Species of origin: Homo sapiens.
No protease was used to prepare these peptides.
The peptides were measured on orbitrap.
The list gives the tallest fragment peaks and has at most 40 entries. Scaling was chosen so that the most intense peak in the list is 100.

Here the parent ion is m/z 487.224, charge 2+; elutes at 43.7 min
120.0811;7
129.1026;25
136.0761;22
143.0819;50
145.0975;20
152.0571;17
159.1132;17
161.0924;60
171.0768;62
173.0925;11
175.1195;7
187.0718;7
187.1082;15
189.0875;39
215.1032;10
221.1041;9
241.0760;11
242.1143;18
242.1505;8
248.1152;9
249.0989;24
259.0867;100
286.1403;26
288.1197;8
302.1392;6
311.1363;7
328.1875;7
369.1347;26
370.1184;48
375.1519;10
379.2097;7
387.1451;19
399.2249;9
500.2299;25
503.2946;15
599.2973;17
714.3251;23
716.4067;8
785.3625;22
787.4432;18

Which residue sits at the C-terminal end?
Cysteine (C).

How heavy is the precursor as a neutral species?
The neutral mass is 972.433 Da, from (m/z − 1.00728) × 2.

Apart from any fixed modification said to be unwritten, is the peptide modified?
Negative.

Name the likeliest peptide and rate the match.
STADVIQHC
Probability correct: 99%

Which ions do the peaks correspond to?
int. TA-CO (145.0975), a2+ (161.0924), b2-H2O+ (171.0768), int. TA (173.0925), int. AD (187.0718), int. DV-CO (187.1082), b2+ (189.0875), int. DV (215.1032), y2-H2O+ (241.0760), b3-H2O+ (242.1143), int. IQ (242.1505), y2+ (259.0867), int. ADV (286.1403), int. TAD (288.1197), int. DVI (328.1875), y3-H2O+ (369.1347), y3-NH3+ (370.1184), b4+ (375.1519), int. IQH (379.2097), y3+ (387.1451), int. ADVI (399.2249), y4+ (500.2299), y5+ (599.2973), y6+ (714.3251), y7+ (785.3625)

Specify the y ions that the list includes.
y2, y3, y4, y5, y6 and y7.